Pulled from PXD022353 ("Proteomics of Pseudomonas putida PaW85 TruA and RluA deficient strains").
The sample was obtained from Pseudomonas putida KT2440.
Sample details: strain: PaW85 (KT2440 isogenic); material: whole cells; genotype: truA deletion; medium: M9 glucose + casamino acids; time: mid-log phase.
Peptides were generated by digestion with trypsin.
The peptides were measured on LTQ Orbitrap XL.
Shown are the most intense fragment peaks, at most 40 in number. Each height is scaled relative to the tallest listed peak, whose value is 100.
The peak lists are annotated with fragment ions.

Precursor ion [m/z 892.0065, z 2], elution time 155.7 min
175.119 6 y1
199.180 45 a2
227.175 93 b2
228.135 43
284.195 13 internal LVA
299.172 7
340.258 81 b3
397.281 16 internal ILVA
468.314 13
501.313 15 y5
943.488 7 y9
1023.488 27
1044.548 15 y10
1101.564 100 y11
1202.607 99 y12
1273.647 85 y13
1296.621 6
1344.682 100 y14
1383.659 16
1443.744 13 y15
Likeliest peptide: LILVAATGTNNVDLAAAR (near certain)
Modified residues: none | Error: -0.8 ppm | Share of listed intensity explained: 86% | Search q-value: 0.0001 | Protein: Glycerate dehydrogenase (hprA, Q88PT6) | Organism: Pseudomonas putida | Residues the ladder does not order: N10-D13, L14-A17